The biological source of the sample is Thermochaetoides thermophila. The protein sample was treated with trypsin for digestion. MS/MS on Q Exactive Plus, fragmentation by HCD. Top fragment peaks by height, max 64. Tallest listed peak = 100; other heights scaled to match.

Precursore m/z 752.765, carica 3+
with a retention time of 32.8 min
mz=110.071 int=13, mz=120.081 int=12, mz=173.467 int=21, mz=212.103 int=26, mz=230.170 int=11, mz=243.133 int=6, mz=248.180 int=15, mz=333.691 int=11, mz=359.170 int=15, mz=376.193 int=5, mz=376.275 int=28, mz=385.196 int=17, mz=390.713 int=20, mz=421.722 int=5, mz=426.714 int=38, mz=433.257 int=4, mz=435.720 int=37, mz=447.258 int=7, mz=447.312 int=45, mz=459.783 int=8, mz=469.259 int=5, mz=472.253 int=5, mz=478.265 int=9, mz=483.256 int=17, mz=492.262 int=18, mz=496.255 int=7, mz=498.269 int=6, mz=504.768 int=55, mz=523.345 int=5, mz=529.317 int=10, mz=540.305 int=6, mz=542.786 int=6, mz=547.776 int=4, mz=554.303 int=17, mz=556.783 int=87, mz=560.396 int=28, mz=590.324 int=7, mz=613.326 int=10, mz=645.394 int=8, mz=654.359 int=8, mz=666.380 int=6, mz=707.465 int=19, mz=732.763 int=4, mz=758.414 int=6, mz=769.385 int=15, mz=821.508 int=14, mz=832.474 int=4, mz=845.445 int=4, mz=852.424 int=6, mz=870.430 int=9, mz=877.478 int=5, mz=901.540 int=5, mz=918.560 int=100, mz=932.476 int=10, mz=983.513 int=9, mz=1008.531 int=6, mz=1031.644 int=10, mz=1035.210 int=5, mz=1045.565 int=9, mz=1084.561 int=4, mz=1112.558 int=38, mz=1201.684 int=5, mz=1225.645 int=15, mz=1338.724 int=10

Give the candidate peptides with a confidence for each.
#1 [TMT6plex]-MHGVDTLEILPNFLAK[TMT6plex] (prob. 99%)

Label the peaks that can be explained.
- y1, 376.275
- y2, 447.312
- y3, 560.396
- y4, 707.465
- y5, 821.508
- y6, 918.560
- y6++, 459.783
- y7, 1031.644
- b2, 498.269
- b4, 654.359
- b5, 769.385
- b5++, 385.196
- b6, 870.430
- b6++, 435.720
- b7, 983.513
- b7++, 492.262
- b8, 1112.558
- b8++, 556.783
- b9, 1225.645
- b9++, 613.326
- b10, 1338.724
- y6-NH3, 901.540
- b5-H2O++, 376.193
- b6-H2O, 852.424
- b6-H2O++, 426.714
- b7-H2O++, 483.256
- b8-H2O++, 547.776
- a8, 1084.561
- internal PN, 212.103
- internal LE, 243.133
- internal PNF, 359.170
- internal LPNF, 472.253
- immonium H, 110.071
- immonium F, 120.081
- intact tag, 230.170

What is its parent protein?
G domain-containing protein (CTHT_0071850, G0SFR6, Chaetomium thermophilum), residues 280 to 295.

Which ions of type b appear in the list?
b2, b4, b5, b6, b7, b8, b9 and b10.

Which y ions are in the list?
y1, y2, y3, y4, y5, y6 and y7.

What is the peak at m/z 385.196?
The ion b5++ accounts for m/z 385.196: the first 5 residues (MHGVD), charge 2+.